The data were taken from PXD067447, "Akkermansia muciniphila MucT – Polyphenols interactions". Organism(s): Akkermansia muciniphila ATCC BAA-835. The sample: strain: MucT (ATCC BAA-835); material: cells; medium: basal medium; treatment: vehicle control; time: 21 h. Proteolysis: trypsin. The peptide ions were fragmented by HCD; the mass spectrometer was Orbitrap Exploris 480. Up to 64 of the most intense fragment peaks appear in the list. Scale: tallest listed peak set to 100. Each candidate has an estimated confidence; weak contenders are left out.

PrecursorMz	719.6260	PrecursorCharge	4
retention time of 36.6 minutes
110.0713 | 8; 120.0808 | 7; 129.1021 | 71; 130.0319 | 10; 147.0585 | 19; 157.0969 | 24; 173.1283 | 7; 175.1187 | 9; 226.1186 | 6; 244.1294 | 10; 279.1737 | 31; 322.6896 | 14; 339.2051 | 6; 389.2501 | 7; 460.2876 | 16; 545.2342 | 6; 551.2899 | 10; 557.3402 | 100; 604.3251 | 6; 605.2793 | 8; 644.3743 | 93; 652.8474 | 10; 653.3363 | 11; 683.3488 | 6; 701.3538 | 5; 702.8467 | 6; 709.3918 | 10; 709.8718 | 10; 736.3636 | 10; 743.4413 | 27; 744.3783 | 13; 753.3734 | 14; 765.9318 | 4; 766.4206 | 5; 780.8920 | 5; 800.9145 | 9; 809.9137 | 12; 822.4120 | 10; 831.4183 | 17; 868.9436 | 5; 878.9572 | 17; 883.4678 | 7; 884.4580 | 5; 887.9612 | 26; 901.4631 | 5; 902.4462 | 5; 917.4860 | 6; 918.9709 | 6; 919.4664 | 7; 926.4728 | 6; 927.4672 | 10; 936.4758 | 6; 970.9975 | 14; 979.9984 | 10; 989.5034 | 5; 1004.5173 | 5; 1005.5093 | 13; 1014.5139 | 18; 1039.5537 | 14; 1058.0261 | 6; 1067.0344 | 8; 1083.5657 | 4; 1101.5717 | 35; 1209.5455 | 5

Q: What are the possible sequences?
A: GVSLFDGLHIPESHATLPSC[Propionamide]VSPATIR [90%]

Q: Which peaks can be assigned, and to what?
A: immonium H = 110.0713 | immonium F = 120.0808 | a2 = 129.1021 | b2 = 157.0969 | y1 = 175.1187 | b3-H2O = 226.1186 | b3 = 244.1294 | y5++ = 279.1737 | y6++ = 322.6896 | b4-H2O = 339.2051 | y3 = 389.2501 | y4 = 460.2876 | internal PSC[Propionamide]VS = 545.2342 | y10++ = 551.2899 | y5 = 557.3402 | y6 = 644.3743 | b14-H2O++ = 736.3636 | y7 = 743.4413 | b15++ = 780.8920 | b16-H2O++ = 822.4120 | b16++ = 831.4183 | b17-H2O++ = 878.9572 | b17++ = 887.9612 | y8 = 917.4860 | y17++ = 918.9709 | y17++ 13C = 919.4664 | b9 = 926.4728 | b19-H2O++ = 970.9975 | b19++ = 979.9984 | y9 = 1004.5173 | b10 = 1039.5537 | b20-H2O++ = 1058.0261 | b20++ = 1067.0344 | y10-H2O = 1083.5657 | y10 = 1101.5717